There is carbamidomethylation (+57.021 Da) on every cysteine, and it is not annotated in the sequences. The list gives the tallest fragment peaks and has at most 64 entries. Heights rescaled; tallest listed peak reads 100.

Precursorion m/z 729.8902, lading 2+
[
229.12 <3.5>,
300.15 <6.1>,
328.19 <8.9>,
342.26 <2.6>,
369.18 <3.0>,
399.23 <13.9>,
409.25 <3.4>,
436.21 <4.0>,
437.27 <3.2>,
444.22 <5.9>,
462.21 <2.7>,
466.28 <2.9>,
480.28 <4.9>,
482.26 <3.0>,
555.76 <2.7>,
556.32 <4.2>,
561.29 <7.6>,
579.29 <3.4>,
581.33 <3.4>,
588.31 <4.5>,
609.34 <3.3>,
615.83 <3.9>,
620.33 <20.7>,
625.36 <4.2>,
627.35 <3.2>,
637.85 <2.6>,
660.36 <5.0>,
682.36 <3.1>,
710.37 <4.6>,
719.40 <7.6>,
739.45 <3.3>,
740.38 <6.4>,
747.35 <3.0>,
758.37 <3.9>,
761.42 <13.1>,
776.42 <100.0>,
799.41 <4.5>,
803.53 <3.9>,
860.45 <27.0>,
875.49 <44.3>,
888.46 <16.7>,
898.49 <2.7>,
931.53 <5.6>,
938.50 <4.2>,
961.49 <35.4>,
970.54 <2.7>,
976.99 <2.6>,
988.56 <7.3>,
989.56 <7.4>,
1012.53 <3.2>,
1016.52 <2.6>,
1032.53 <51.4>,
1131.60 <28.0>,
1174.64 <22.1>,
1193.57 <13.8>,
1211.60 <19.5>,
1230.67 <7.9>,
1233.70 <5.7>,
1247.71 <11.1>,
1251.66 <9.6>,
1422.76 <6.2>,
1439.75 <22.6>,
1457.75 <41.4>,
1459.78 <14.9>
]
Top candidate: EVVVATEAVVEDAK
Est. probability: 0.99
Close rivals: n/a
Theoretical neutral mass: 1457.7613 Da
Mass error: +3.1 ppm
Matched intensity: 29%
Cleavages seen: 8 of 13
Observed mass: 1457.766 Da
Stretches of unproven order: E1-V2, E7-A8, E11-K14
Marked peaks: b2 (229.12) | b3 (328.19) | y4-H2O (444.22) | y4 (462.21) | b5-H2O (480.28) | y5 (561.29) | b6-H2O (581.33) | y12^2 (615.83) | y6 (660.36) | b7-H2O (710.37) | b8 (799.41) | y8 (860.45) | b9 (898.49) | y9 (961.49) | y10 (1032.53) | y11 (1131.60) | y12 (1230.67)

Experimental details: The specimen is from Phytophthora nicotianae. Sample details: material: zoospore flagella membrane fraction; time: zoospore stage; medium: V8 liquid medium, then 2% water agar for 7 days, zoospores released in water; extract: membrane-enriched (Mem-PER), SDS-PAGE gel band in-gel tryptic digest. Proteins were subjected to digestion with trypsin. Acquired on timsTOF Pro.